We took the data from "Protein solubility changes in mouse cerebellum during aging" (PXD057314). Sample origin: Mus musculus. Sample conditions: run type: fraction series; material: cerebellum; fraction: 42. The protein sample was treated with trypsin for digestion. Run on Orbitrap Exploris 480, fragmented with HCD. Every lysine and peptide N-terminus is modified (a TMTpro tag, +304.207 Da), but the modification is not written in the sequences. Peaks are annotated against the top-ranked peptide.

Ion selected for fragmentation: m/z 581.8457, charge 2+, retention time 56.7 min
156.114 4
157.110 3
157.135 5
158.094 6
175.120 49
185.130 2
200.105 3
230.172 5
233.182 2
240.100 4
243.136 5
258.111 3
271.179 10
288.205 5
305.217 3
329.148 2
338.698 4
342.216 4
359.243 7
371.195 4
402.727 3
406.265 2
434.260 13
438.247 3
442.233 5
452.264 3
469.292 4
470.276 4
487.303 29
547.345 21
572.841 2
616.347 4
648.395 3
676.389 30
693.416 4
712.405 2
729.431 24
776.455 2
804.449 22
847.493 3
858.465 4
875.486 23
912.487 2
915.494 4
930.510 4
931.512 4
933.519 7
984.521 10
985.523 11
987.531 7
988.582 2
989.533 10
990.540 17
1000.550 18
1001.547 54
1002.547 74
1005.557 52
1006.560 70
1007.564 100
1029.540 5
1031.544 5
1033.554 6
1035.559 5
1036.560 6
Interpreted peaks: 175.120: y1+ +R; 288.205: y2+ +L; 359.243: y3+ +A; 487.303: y4+ +Q; 616.347: y5+ +E; 729.431: y6+ +L; 434.260: b1+ +E; 547.345: b2+ +L; 676.389: b3+ +E; 804.449: b4+ +Q; 875.486: b5+ +A; 157.110: y1-H2O+; 158.094: y1-NH3+; 271.179: y2-NH3+; 342.216: y3-NH3+; 469.292: y4-H2O+; 470.276: y4-NH3+; 712.405: y6-NH3+; 858.465: b5-NH3+; 406.265: a1+; 648.395: a3+; 776.455: a4+; 847.493: a5+; 572.841: parent-H2O++; 329.148: internal-EQA; 371.195: internal-LEQ; 442.233: internal-LEQA; 305.217: intact tag
Best hit: ELEQALR
Certainty: likely
Alternative assignments: ELEQAIR, unlikely
Neutral mass: 1161.677 Da